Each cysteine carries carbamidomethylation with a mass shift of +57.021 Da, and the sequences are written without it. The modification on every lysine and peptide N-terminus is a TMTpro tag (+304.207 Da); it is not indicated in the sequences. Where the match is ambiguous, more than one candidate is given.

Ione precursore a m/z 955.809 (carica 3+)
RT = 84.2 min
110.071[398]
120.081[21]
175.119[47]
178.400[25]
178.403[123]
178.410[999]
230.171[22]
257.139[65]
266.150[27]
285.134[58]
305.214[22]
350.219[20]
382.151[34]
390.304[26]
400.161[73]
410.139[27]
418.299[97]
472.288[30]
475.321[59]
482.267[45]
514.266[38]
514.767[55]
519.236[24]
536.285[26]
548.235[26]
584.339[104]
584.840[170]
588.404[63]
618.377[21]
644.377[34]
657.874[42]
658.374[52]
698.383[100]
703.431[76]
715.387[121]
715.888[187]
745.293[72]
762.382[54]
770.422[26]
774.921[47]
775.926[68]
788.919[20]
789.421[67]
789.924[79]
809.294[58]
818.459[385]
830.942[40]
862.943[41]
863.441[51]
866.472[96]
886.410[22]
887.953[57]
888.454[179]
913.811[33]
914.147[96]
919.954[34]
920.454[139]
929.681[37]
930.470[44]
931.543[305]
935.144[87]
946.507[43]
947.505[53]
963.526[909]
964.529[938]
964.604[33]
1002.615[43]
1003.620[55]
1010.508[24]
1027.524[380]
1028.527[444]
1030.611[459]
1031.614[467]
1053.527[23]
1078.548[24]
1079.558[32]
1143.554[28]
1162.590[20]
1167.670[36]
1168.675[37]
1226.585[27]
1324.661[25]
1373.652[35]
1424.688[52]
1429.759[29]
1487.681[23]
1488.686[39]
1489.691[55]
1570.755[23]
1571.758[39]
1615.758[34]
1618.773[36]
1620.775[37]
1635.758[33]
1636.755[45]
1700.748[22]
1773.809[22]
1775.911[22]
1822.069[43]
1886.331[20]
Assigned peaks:
y1 175.12
y4 536.29
y6 762.38
y8 930.47
y9 1027.52
y9(2+) 514.27
b1 418.30
b2 475.32
b3 588.40
b4 703.43
b5 818.46
b6 931.54
b7 1030.61
b8 1167.67
b8(2+) 584.34
b9(2+) 657.87
b10 1429.76
b10(2+) 715.39
b11(2+) 788.92
b13(2+) 919.95
y4-CH4SO 472.29
y6-CH4SO 698.38
y8-CH4SO 866.47
y9-CH4SO 963.53
y9-CH4SO(2+) 482.27
y10-CH4SO 1078.55
y13-CH4SO 1487.68
a1 390.30
a7 1002.62
int(PPA) 266.15
int(LVH) 350.22
int(HFD) 400.16
int(DFM[Oxidation]) 410.14
Imm-H 110.07
Imm-F 120.08
whole tag 305.21
b9(2+)+i 658.37
b10(2+)+i 715.89
y9-CH4SO+i 964.53
y9+i 1028.53
b7+i 1031.61
y10-CH4SO+i 1079.56
b8+i 1168.68
y13-CH4SO+i 1488.69
y13-CH4SO+2i 1489.69
Candidates:
1. LGIDDLVHFDFM[Oxidation]DPPAPETLM[Oxidation]R - very high
Elemental formula: C122[13C]7H198N28[15N]2O39S2
Calculated mass: 2864.4049 Da
Share of listed intensity explained: 64%
Bond coverage: 16 of 21
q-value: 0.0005
From protein: ATP-dependent RNA helicase DHX15 (DHX15, O43143)
Precursor neutral mass: 2864.405 Da

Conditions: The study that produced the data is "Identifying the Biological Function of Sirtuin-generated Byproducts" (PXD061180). Sample: Homo sapiens. Sample details: strain: HCT116; material: cell lysate; extract: soluble fraction after 48-58 °C heat gradient; multiplexed treatments: water control, O-acetyl-ADP-ribose, ADP-ribose, nicotinamide, NAD, AMP (1 mM each). The protein sample was treated with trypsin for digestion. The fragmentation method was HCD, and the measurements were made on Orbitrap Fusion Lumos.